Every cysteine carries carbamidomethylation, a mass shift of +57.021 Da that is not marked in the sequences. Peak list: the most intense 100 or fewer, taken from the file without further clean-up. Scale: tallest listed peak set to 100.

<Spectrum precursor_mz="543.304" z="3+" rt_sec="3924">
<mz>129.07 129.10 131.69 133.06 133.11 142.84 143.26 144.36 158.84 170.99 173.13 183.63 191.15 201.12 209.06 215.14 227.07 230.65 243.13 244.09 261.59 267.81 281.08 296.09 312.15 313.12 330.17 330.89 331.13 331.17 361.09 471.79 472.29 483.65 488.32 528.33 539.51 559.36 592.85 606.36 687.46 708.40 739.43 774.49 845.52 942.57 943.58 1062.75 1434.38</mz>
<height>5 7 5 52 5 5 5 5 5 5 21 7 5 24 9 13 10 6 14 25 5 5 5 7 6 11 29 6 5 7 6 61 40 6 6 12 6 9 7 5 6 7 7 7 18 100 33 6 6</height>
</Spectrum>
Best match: DQSIEIPASKATVLR
Match probability: 99%
PTMs: none; Molecular formula: C70H122N20O24; Theoretical neutral mass: 1626.8941 Da; Share of listed intensity explained: 69%; Cleavages seen: 10 of 14; Protein match: F-box-like/WD repeat-containing protein TBL1XR1 (LOC113492719, A0A7E5VCX7); Organism: Trichoplusia ni; Neutral mass: 1626.890 Da; Peptide ends: one end was not made by the enzyme; Stretches of unproven order: D1-Q2, T12-R15
Fragment assignments:
| m/z | ion |
|---|---|
| 173.13 | internal-SI-CO |
| 201.12 | internal-SI |
| 215.14 | internal-IE-CO |
| 227.07 | b2-NH3 |
| 243.13 | internal-IE |
| 244.09 | b2 |
| 312.15 | internal-SIE-H2O |
| 313.12 | b3-H2O |
| 330.17 | internal-SIE |
| 331.13 | b3 |
| 331.17 | internal-SIE 13C |
| 471.79 | y9²⁺ |
| 472.29 | y9²⁺ 13C |
| 488.32 | y4 |
| 528.33 | y10²⁺ |
| 559.36 | y5 |
| 592.85 | y11²⁺ |
| 687.46 | y6 |
| 774.49 | y7 |
| 845.52 | y8 |
| 942.57 | y9 |
| 943.58 | y9 13C |

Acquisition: The biological material was derived from Trichoplusia ni. Experimental condition: strain: High Five cells; material: purified recombinant human UBR4/KCMF1/CALM1 complex with copurified insect proteins; extract: HisTrap affinity and size-exclusion purification. Proteolysis was carried out with Asp-N. Acquisition details: instrument Orbitrap Exploris 480, fragmentation HCD.